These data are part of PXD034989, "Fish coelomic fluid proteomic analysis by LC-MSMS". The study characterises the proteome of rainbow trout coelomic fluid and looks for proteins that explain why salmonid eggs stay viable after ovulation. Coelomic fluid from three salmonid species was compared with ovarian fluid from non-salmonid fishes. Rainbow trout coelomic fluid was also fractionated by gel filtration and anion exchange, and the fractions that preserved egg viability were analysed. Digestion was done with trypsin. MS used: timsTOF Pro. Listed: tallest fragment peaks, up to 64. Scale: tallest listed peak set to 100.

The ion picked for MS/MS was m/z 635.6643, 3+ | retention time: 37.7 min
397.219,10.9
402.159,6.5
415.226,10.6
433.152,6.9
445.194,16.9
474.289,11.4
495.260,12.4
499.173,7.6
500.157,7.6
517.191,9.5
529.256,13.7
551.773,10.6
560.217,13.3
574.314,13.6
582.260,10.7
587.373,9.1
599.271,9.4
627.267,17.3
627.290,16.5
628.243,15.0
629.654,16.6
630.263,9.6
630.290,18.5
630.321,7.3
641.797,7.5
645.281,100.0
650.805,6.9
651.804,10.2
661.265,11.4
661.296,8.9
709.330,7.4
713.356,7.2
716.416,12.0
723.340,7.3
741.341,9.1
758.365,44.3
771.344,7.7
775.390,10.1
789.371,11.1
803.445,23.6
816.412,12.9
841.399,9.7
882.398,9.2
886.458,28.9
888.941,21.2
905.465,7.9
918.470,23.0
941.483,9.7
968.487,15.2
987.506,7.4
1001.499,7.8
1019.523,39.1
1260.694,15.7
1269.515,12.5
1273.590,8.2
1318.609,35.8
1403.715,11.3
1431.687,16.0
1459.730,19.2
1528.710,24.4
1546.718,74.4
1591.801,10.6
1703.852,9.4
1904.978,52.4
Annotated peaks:
474.29: y4
587.37: y5
716.42: y6
803.45: y7
918.47: y8
1019.52: y9
574.31: y10²⁺
1260.69: y11
1591.80: y14
888.94: y16²⁺
415.23: b4
645.28: b6
758.37: b7
886.46: b8
987.51: b9
551.77: b10²⁺
1318.61: b12
1431.69: b13
1546.72: b14
1001.50: y9-H2O
397.22: b4-H2O
627.27: b6-H2O
741.34: b7-NH3
650.81: b12-H2O²⁺
1528.71: b14-H2O
629.65: p-H2O³⁺
1904.98: p
402.16: int(GQTD)
433.15: int(TDSE)
445.19: int(TDDL)
Call: KGQTDDLKTDSEIDLVK - 0.99
Mods: none; Chemical formula: C80H137N21O32; Precursor error: -1.5 ppm; Explained intensity: 65%; Measured neutral mass: 1903.971 Da